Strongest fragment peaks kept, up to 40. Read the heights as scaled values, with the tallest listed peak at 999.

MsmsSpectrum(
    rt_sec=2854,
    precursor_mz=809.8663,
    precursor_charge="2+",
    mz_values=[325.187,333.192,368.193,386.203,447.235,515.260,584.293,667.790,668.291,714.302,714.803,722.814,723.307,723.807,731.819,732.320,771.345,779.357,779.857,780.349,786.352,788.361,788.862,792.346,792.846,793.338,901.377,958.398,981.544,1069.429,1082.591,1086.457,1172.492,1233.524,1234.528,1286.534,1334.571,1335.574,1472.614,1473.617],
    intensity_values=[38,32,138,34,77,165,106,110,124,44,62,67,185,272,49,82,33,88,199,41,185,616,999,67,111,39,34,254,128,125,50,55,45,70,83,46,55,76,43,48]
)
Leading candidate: (carb)-IQTFQGDSDHNWK
Match confidence: probable, 90%
Modifications: carbamylation on the N-terminus; Molecular formula: C70H99N21O24; Theoretical neutral mass: 1617.7172 Da; Error: +0.5 ppm; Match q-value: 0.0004; From protein: Meprin A subunit alpha (Mep1a, P28825); Residues: 376-388; Organism: Mus musculus; Stretches of unproven order: S8-D9
Marked peaks: 333.192 y2, 368.193 b3-H2O, 386.203 b3, 447.235 y3, 515.260 b4-H2O, 584.293 y4, 667.790 y11++, 668.291 y11++ M+1, 722.814 y12-H2O++, 723.307 y12-NH3++, 723.807 y12-NH3++ M+1, 731.819 y12++, 732.320 y12++ M+1, 786.352 y6, 901.377 y7, 958.398 y8, 1069.429 y9-NH3, 1086.457 y9, 1172.492 b10, 1233.524 y10, 1234.528 y10 M+1, 1286.534 b11, 1334.571 y11, 1335.574 y11 M+1, 1472.614 b12, 1473.617 b12 M+1

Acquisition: This sample is of Mus musculus origin. Sample details: genotype: humanized sickle cell disease (Townes); material: urinary exosomes. The enzyme used for digestion was trypsin. The mass spectrometer used was LTQ Orbitrap, with CID as the fragmentation method.